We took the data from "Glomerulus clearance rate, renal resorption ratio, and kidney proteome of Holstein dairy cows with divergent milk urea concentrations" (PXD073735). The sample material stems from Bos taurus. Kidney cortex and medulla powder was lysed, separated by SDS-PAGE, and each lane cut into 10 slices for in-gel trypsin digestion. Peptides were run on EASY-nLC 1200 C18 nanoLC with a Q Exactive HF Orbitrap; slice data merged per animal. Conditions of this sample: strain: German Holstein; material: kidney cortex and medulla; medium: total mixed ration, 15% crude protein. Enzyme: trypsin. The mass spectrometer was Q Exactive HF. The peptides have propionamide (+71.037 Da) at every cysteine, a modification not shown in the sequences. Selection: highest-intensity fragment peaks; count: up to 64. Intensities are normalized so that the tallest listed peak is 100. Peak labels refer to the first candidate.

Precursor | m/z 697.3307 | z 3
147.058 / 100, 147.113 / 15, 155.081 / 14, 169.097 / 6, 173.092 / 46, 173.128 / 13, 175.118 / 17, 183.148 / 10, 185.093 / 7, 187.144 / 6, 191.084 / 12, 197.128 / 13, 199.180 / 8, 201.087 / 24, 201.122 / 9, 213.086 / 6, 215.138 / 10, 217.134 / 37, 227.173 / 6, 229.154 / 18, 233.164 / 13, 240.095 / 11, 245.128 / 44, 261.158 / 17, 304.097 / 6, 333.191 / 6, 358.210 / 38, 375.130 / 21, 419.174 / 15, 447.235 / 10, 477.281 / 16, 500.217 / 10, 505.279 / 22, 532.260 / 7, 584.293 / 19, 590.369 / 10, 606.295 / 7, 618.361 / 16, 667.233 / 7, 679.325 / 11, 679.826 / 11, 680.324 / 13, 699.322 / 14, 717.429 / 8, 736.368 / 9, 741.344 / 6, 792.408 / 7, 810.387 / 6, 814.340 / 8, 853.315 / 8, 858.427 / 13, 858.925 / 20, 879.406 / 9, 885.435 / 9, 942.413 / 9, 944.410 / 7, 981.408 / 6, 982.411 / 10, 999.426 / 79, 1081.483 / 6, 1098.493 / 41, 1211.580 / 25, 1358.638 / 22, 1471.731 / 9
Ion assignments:
999.426	y8+
173.092	a2+
245.128	internal-PF
1098.493	y9+
358.210	internal-PFL
217.134	internal-PF-CO
1211.580	y10+
201.087	b2+
505.279	internal-PFLF
1358.638	y11+
375.130	b3+
858.925	y14++ isotope
584.293	y4+
261.158	internal-FL
618.361	internal-PFLFL
147.113	y1+
419.174	internal-CPF
699.322	y5+
233.164	internal-FL-CO
858.427	y14++
680.324	y11++ isotope
679.826	y11++
500.217	y8++
447.235	y3+
736.368	y12++
1471.731	y12+
942.413	y7+
879.406	b7+
814.340	y6+
717.429	internal-PFLFLV
532.260	internal-CPFL
606.295	y10++
333.191	y2+
981.408	y8-H2O+
304.097	internal-EC
Rank 1: AECPFLFLVGQDDHNWK - very strong
PTMs: only the fixed ones; Monoisotopic mass: 2088.9727 Da; Precursor error: -1.2 ppm; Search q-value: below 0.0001; From protein: ACOT2 protein (ACOT2, A6QQA9); Protein positions: 357-373; Order taken from the database: A1-E2, P4-F5